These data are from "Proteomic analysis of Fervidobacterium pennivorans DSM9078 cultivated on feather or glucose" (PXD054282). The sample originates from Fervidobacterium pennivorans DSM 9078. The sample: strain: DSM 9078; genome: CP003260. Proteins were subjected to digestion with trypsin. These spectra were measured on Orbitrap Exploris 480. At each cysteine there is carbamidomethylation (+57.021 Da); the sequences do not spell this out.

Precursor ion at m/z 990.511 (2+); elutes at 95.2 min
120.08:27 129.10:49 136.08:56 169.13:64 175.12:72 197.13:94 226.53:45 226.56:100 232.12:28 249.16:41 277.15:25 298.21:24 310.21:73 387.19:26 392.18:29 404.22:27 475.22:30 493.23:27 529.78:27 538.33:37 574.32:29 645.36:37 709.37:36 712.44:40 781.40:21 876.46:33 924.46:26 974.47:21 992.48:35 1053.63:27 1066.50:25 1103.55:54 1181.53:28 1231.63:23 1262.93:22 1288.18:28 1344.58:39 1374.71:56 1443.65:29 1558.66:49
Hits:
1) IYDTLGTLSEQ(deam)IAAVQEK (very likely)
Modifications: deamidation on Q11
Formula: C87H142N20O32
Calculated mass: 1979.0099 Da
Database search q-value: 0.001
Protein match: Uncharacterized protein (Ferpe_1916, H9UEM2)
Location: 148-165
Protein's organism: Fervidobacterium pennivorans
Residues the ladder does not order: I1-Y2, G6-L8, S9-I12, A14-V15, Q16-K18
Annotation:
mz,ion
404.22,y3
574.32,y5
645.36,y6
1103.55,y10
1374.71,y13
277.15,b2
392.18,b3
493.23,b4
129.10,y1-H2O
387.19,y3-NH3
475.22,b4-H2O
249.16,a2
136.08,immonium Y